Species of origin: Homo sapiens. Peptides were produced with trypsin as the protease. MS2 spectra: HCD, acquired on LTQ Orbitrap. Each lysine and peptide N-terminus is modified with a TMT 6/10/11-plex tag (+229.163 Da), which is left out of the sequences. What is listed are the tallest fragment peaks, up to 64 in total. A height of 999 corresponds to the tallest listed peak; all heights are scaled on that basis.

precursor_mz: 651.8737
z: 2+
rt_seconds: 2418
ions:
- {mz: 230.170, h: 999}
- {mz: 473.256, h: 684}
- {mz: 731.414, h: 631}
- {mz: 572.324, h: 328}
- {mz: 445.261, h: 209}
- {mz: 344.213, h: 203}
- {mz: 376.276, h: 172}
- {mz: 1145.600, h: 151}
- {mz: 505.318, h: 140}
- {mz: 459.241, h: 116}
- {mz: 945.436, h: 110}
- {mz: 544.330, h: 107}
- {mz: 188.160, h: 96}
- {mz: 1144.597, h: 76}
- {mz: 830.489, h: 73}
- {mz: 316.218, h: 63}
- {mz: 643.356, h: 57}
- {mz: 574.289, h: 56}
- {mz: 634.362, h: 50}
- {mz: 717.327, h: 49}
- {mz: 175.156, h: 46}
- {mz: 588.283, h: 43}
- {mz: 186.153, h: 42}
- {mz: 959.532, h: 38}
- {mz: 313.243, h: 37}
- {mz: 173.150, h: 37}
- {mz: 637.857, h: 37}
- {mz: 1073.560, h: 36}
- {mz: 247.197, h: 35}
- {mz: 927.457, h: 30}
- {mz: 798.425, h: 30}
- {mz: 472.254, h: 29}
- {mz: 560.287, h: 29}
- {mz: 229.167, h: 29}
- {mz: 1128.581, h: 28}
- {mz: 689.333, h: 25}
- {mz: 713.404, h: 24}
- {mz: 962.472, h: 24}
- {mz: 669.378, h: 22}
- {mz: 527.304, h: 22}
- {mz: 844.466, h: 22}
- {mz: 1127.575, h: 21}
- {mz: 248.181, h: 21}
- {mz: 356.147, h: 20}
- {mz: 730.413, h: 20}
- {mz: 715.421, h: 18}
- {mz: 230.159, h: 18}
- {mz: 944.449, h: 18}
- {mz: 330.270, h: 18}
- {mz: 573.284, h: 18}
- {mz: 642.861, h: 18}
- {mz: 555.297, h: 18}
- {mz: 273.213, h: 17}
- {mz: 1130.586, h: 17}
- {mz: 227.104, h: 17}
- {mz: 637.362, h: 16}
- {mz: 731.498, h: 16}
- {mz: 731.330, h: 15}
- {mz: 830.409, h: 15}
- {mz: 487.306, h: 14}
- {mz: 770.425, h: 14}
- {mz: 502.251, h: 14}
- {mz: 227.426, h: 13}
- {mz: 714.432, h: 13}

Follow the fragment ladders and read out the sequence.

The 2+ precursor ion, m/z 651.8737, has neutral mass 1301.733 Da.

y series, reading in from the C-terminus, initial value water plus a proton (19.018):
y1 376.276: +357.258 = K(+229.16)
y2 505.318: +129.042 = E
y3 634.362: +129.044 = E
y4 731.414: +97.052 = P
y5 830.489: +99.075 = V
y6 959.532: +129.043 = E
From the end of the y ladder to the whole peptide (MH+): 343.21 = N with the terminal +229.16

From a start of one proton (1.007), the b ions read from the N-terminal end:
b1 344.213: +343.206 = N with the terminal +229.16
b2 473.256: +129.043 = E
b3 572.324: +99.068 = V
b4 669.378: +97.054 = P
b5 798.425: +129.047 = E
b6 927.457: +129.032 = E
Last b ion to whole peptide (MH+, less water): 357.27 = K(+229.16)

The spectrum is assigned to NEVPEEK, calculated mass 1301.723 Da.

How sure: 90%
Marked peaks: 376.276 is y1; 505.318 is y2; 634.362 is y3; 731.414 is y4; 830.489 is y5; 959.532 is y6; 344.213 is b1; 473.256 is b2; 572.324 is b3; 669.378 is b4; 798.425 is b5; 927.457 is b6; 487.306 is y2-H2O; 713.404 is y4-H2O; 555.297 is b3-NH3; 316.218 is a1; 445.261 is a2; 544.330 is a3; 770.425 is a5; 642.861 is precursor-H2O^2; 643.356 is precursor-NH3^2; 227.104 is internal PE; 356.147 is internal PEE; 230.170 is whole tag